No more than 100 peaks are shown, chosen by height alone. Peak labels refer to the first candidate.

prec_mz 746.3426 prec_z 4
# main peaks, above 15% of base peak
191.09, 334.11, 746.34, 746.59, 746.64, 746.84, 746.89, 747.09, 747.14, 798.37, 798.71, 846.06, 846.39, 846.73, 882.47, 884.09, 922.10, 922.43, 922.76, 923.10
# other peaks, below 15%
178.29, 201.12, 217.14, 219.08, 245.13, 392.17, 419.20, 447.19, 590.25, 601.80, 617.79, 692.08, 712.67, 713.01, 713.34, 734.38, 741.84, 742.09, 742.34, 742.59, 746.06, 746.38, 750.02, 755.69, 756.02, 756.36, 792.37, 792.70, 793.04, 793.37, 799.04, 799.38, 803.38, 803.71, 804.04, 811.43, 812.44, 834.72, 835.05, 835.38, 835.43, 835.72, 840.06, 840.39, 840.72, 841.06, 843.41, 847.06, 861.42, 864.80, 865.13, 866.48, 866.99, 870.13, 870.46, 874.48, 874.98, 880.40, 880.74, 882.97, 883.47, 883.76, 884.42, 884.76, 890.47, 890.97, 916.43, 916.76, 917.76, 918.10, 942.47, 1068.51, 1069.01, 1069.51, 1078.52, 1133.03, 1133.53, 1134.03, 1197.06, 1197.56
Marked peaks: 191.09 a2; 219.08 b2; 334.11 b3; 419.20 a4; 447.19 b4; 590.25 b5; 712.67 y17 3+; 713.01 y17 3+ iso1; 713.34 y17 3+ iso2; 734.38 y6; 741.84 prec-H2O 4+; 742.09 prec-NH3 4+; 742.34 prec-NH3 4+ iso1; 742.59 prec-NH3 4+ iso2; 746.34 prec 4+; 746.59 prec 4+ iso1; 746.84 prec 4+ iso2; 747.09 prec 4+ iso3; 755.69 y18 3+; 756.02 y18 3+ iso1; 756.36 y18 3+ iso2; 798.37 y19 3+; 798.71 y19 3+ iso1; 799.04 y19 3+ iso2; 799.38 y19 3+ iso3; 835.43 y7; 846.06 y20 3+; 846.39 y20 3+ iso1; 846.73 y20 3+ iso2; 847.06 y20 3+ iso3; 883.76 y21 3+; 884.09 y21 3+ iso1; 884.42 y21 3+ iso2; 884.76 y21 3+ iso3; 922.10 y22 3+; 922.43 y22 3+ iso1; 922.76 y22 3+ iso2; 923.10 y22 3+ iso3; 1068.51 y17 2+; 1069.01 y17 2+ iso1; 1069.51 y17 2+ iso2; 1078.52 y9; 1133.03 y18 2+; 1133.53 y18 2+ iso1; 1134.03 y18 2+ iso2; 1197.06 y19 2+; 1197.56 y19 2+ iso1
Proposed peptide: SMDLE[Methyl]QEC[Carbamidomethyl]EQLREELNETNSETKR - 90%
Mods: methylation on E5 and carbamidomethylation on C8; Formula: C118H196N36O50S2; Organism: Escherichia coli; Neutral mass: 2981.341 Da; Order not fixed by the main ion series: S1-M2, C8-L15, N16-E17, N19-R24

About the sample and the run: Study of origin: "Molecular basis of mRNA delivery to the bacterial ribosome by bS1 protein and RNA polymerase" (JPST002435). The analysed material came from Escherichia coli. The sample: fraction: peptide SEC fraction 7. Protein digestion was performed with trypsin. For these measurements the instrument was Orbitrap Fusion Lumos and fragmentation was done by HCD.